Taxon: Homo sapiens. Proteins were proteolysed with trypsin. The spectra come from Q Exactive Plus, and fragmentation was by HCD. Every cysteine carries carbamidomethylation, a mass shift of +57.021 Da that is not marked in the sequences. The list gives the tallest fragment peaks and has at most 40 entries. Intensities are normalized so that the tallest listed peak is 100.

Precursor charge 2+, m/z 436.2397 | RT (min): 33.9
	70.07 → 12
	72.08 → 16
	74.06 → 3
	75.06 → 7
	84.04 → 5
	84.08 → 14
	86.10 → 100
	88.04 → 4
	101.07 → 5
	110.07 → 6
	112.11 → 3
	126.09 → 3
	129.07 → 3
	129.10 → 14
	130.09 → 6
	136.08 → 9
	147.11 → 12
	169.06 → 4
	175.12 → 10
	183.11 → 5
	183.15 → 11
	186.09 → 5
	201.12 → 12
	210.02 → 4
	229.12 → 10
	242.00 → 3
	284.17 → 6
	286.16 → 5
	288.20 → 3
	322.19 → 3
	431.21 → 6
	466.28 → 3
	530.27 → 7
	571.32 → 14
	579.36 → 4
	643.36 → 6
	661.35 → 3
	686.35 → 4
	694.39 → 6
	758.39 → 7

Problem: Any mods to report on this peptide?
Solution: Yes. On the peptide: oxidation on M5.

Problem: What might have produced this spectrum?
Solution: LDIVM(ox)HK
How sure: 99%

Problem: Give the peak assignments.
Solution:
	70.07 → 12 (unassigned)
	72.08 → 16 (immonium V)
	74.06 → 3 (unassigned)
	75.06 → 7 (unassigned)
	84.04 → 5 (unassigned)
	84.08 → 14 (immonium K-NH3)
	86.10 → 100 (immonium L/I)
	88.04 → 4 (immonium D)
	101.07 → 5 (unassigned)
	110.07 → 6 (immonium H)
	112.11 → 3 (unassigned)
	126.09 → 3 (unassigned)
	129.07 → 3 (unassigned)
	129.10 → 14 (y1-H2O)
	130.09 → 6 (y1-NH3)
	136.08 → 9 (unassigned)
	147.11 → 12 (y1)
	169.06 → 4 (unassigned)
	175.12 → 10 (unassigned)
	183.11 → 5 (unassigned)
	183.15 → 11 (unassigned)
	186.09 → 5 (unassigned)
	201.12 → 12 (a2)
	210.02 → 4 (unassigned)
	229.12 → 10 (b2)
	242.00 → 3 (unassigned)
	284.17 → 6 (y2)
	286.16 → 5 (unassigned)
	288.20 → 3 (unassigned)
	322.19 → 3 (y5^2+)
	431.21 → 6 (y3)
	466.28 → 3 (y4-CH4SO)
	530.27 → 7 (y4)
	571.32 → 14 (unassigned)
	579.36 → 4 (y5-CH4SO)
	643.36 → 6 (y5)
	661.35 → 3 (unassigned)
	686.35 → 4 (unassigned)
	694.39 → 6 (y6-CH4SO)
	758.39 → 7 (y6)